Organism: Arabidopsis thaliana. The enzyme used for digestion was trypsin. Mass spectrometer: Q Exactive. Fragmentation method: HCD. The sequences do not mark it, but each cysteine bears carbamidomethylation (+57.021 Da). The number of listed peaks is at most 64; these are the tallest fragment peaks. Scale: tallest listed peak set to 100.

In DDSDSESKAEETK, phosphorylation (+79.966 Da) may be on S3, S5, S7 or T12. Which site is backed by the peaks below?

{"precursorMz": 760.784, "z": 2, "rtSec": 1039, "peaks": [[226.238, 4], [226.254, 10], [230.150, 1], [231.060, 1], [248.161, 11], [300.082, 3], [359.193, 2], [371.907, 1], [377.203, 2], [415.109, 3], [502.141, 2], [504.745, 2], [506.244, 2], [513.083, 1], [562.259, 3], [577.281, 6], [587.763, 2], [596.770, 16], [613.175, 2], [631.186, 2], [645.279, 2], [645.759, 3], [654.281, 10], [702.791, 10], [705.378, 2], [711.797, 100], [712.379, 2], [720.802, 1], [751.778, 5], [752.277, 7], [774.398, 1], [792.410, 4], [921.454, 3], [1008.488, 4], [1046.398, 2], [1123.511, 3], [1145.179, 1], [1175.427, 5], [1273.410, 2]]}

Site assignment: S3 (DDS[+79.9663]DSESKAEETK). It is S3, and not S5, that fits y10²⁺ at 562.259, y9 at 1008.488 and y10 at 1123.511. Take y7 at 792.410, y8 at 921.454 and y9 at 1008.488: this evidence fits S3 and not S7. Agreement with y2 at 248.161, y5 at 577.281 and y9 at 1008.488 is found for S3 but not for T12.

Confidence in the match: very strong
Peak annotations:
y2 248.161
y3 377.203
y4 506.244
y5 577.281
y6 705.378
y7 792.410
y8 921.454
y9 1008.488
y9²⁺ 504.745
y10 1123.511
y10²⁺ 562.259
y11²⁺ 645.759
b2 231.060
b4 513.083
b11 1273.410
y2-H2O 230.150
y3-H2O 359.193
y7-H2O 774.398
y11-H3PO4²⁺ 596.770
y12-H3PO4²⁺ 654.281
b3-H3PO4 300.082
b4-H3PO4 415.109
b5-H3PO4 502.141
b6-H3PO4 631.186
b10-H3PO4 1046.398
b11-H3PO4 1175.427
precursor-H3PO4²⁺ 711.797
precursor-H2O²⁺ 751.778
precursor-NH3²⁺ 752.277